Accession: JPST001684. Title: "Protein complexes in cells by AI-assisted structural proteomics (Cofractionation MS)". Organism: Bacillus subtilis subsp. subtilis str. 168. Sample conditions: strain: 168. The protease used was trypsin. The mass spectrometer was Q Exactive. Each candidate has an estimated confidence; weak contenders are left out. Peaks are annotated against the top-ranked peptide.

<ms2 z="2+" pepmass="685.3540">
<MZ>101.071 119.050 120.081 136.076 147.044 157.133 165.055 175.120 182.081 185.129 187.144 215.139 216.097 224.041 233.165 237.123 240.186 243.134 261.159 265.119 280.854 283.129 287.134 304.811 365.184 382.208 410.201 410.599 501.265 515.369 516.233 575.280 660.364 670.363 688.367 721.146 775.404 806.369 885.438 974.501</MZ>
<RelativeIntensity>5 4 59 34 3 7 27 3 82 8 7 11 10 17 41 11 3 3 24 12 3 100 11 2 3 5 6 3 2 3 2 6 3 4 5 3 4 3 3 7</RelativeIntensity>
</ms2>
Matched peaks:
| m/z | ion |
|---|---|
| 283.13 | y2+ |
| 182.08 | y1+ |
| 120.08 | immonium F |
| 233.17 | a2+ |
| 136.08 | immonium Y |
| 261.16 | b2+ |
| 265.12 | y2-H2O+ |
| 287.13 | SQA internal |
| 215.14 | IT internal |
| 216.10 | SQ internal |
| 185.13 | AI internal |
| 187.14 | IT-CO internal |
| 157.13 | AI-CO internal |
| 974.50 | b10+ |
| 575.28 | b6+ |
| 101.07 | immonium Q |
| 688.37 | b7+ |
| 775.40 | b8+ |
| 670.36 | b7-H2O+ |
| 243.13 | LE internal |
| 885.44 | b9-H2O+ |
Best candidate: FLEGAGLSQAITY
Confidence: very high
PTMs: none
Molecular formula: C63H96N14O20
Monoisotopic mass: 1368.6925 Da
Precursor mass error: +0.7 ppm
Explained intensity: 81%
From protein: Phenylalanine--tRNA ligase beta subunit (pheT, P17922)
Position in protein: 509-521
Protein's organism: Bacillus subtilis
Peptide ends: one end was not made by the enzyme
Residues the ladder does not order: F1-L2, E3-G6, Q9-A10